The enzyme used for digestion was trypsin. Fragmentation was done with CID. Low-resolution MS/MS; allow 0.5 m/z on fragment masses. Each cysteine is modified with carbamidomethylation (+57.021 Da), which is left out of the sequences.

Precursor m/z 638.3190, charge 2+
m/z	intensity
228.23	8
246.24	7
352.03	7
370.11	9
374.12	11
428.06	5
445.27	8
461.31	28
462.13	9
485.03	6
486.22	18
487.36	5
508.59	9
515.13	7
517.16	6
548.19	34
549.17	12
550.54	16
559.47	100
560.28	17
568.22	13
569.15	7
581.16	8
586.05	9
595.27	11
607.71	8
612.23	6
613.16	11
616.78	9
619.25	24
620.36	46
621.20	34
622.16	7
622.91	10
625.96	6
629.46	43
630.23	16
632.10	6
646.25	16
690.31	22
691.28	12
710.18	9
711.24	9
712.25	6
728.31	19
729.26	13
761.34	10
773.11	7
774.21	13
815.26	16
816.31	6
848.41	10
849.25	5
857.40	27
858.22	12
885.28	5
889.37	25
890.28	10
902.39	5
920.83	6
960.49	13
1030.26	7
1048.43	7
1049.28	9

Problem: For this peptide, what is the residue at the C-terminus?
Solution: Arginine, symbol R.

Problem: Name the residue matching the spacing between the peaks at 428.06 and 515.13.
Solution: The interval measures 87.07 and matches serine (S), residue mass 87.03.

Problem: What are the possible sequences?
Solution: NIEASAAASSQAR [99%]

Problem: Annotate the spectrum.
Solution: 246.24 y(2)+, 374.12 y(3)+, 428.06 b(4)+, 461.31 y(4)+, 462.13 y(4)+ isotope, 515.13 b(5)+, 548.19 y(5)+, 549.17 y(5)+ isotope, 568.22 b(6)-H2O+, 581.16 y(12)++, 619.25 y(6)+, 629.46 precursor-H2O++, 690.31 y(7)+, 691.28 y(7)+ isotope, 711.24 b(8)-NH3+, 728.31 b(8)+, 761.34 y(8)+, 815.26 b(9)+, 816.31 b(9)+ isotope, 848.41 y(9)+, 849.25 y(9)+ isotope, 885.28 b(10)-NH3+, 1048.43 y(11)+

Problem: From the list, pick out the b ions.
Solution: b4, b5, b8 and b9.

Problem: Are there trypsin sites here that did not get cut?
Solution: None.

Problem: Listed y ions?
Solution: y2, y3, y4, y5, y6, y7, y8, y9, y11 and y12.